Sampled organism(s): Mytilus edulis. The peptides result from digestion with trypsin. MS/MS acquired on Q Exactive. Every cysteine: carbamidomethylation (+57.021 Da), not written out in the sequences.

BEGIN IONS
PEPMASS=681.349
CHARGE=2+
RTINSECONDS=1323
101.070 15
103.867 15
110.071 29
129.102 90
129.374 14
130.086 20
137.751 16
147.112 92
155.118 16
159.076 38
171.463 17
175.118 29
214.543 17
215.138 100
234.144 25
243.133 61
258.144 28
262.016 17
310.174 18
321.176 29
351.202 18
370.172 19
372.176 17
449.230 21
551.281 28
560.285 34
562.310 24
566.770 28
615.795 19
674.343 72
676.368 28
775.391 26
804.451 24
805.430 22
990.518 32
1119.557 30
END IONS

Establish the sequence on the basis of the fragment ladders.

For the precursor at m/z 681.349 in charge state 2+, the neutral mass is 1360.683 Da.

y series (read from the C-terminus; start 19.018, water plus a proton):
y1 147.112: +128.094 = K
y2 234.144: +87.032 = S
y3 321.176: +87.032 = S
y4 449.230: +128.054 = Q
y5 562.310: +113.080 = L/I
y6 676.368: +114.058 = N
y7 804.451: +128.083 = K
y ion 990.518: +186.067 = a gap that could be W, or A + D, or E + G
y ion 1119.557: +129.039 = E
The last y ion falls 242.13 short of MH+, which corresponds to a gap that could be E + L/I, or K + N

b ladder as read from the N-terminus, with a proton (1.007) as the base:
b2 243.133: +242.126 = a gap that could be E + L/I, or K + N
b3 372.176: +129.043 = E

These singly charged ions give only part of the sequence: [gap 242.126]E[gap 186.067]KNLQSSK. L = Leu or Ile.

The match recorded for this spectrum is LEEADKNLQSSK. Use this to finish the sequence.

LE weighs 242.127, for the gap of 242.126.
AD weighs 186.064, for the gap of 186.067.
Calculated mass 1360.683 Da; observed 1360.683 Da.

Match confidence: near certain, 99%
Identified fragments: 147.112 (y1); 234.144 (y2); 321.176 (y3); 449.230 (y4); 562.310 (y5); 676.368 (y6); 804.451 (y7); 990.518 (y9); 1119.557 (y10); 560.285 (y10 2+); 243.133 (b2); 372.176 (b3); 129.102 (y1-H2O); 130.086 (y1-NH3); 551.281 (y10-H2O 2+); 615.795 (y11-H2O 2+); 215.138 (a2); 101.070 (imm(Q))